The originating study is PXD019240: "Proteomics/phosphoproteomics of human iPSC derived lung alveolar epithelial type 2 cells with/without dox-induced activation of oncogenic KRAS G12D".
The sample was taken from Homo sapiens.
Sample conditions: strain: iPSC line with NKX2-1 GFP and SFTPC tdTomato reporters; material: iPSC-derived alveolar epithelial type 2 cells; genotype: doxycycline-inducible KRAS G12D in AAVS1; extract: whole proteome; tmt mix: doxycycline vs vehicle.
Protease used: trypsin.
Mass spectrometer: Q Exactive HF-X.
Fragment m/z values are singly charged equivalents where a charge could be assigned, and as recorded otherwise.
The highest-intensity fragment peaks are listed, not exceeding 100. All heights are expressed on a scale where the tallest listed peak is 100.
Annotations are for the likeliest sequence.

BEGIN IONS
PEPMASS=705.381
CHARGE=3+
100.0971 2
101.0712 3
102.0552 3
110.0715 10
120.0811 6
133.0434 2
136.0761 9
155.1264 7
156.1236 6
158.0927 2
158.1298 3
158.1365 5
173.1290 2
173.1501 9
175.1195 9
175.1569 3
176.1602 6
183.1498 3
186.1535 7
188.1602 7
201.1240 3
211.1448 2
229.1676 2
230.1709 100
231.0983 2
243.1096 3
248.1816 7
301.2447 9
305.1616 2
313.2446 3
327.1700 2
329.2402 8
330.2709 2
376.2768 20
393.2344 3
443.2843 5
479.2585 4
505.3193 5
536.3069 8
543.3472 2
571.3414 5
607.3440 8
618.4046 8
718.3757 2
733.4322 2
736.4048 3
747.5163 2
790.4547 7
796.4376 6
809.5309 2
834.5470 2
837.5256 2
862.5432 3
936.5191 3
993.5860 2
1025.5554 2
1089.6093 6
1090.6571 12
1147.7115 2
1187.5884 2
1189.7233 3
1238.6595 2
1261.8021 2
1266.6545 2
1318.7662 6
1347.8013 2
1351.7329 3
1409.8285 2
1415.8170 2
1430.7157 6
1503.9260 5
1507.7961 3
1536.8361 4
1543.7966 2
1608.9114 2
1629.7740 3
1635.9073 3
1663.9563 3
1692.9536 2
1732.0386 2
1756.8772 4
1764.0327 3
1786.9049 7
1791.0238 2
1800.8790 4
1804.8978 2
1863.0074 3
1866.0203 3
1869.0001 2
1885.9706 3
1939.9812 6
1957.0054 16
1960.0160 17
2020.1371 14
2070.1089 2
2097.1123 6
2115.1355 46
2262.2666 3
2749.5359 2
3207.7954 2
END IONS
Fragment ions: {"imm Q": 101.0712, "imm C(cam)": 133.0434, "whole tag": 230.1709, "a1+": 301.2447, "b1+": 329.2402, "y1+": 376.2768, "b2+": 443.2843, "y2+": 536.3069, "a3+": 543.3472, "b3+": 571.3414, "y3+": 607.3440, "y4-NH3+": 718.3757, "y8+": 1187.5884, "a10+": 1238.6595, "b10+": 1266.6545, "y11+": 1430.7157, "b12+": 1507.7961, "y12+": 1543.7966}
Call: (tmt)-VNQIGSVTESLQAC(cam)K(tmt) with a sodium ion in place of a proton (+21.982 Da); the site is not settled
Est. probability: 0.30
Runners-up: (tmt)-VNQIGSVTESIQAC(cam)K(tmt) and a sodium ion in place of a proton (+21.982 Da), position not fixed by the fragments, probability 0.10
Observed mass: 2113.121 Da